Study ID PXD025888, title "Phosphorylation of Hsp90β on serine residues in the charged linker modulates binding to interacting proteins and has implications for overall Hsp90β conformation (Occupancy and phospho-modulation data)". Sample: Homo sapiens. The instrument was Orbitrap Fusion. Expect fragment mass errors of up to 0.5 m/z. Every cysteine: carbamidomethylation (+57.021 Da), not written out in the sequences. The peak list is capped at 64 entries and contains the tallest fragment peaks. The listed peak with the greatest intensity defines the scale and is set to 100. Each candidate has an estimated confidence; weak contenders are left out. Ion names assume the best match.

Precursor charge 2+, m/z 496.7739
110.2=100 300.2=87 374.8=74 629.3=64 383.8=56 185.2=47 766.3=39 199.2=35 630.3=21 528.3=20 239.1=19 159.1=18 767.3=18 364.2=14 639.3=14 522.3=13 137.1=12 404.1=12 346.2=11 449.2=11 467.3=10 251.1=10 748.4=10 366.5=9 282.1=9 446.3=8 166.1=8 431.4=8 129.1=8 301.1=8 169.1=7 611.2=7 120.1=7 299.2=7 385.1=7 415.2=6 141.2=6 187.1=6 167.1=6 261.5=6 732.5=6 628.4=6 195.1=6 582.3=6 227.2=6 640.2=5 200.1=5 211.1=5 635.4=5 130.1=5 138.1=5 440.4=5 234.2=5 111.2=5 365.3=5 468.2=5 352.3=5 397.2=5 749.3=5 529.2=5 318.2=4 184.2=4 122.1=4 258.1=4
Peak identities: [(110.2, "imm(H)"), (300.2, "y2"), (629.3, "y5"), (383.8, "y6^2"), (185.2, "y1"), (766.3, "y6"), (199.2, "a2"), (630.3, "y5 isotope"), (528.3, "y4"), (767.3, "y6 isotope"), (364.2, "b3"), (346.2, "b3-H2O"), (748.4, "y6-H2O"), (282.1, "y2-H2O"), (431.4, "y7-H2O^2"), (611.2, "y5-H2O"), (415.2, "y3"), (227.2, "b2"), (365.3, "b3 isotope"), (397.2, "y3-H2O"), (529.2, "y4 isotope")]
Matches: {"LIHTLDDR(+10.01)": "99%"}
Molecular formula: C36[13C]6H71N9[15N]4O14 | Calculated monoisotopic mass: 991.5326 Da | Error: +0.6 ppm | Matched intensity: 60% | Cleavages seen: 6 of 7 | Source protein: Serrate RNA effector molecule homolog (SRRT, Q9BXP5) | Order taken from the database: none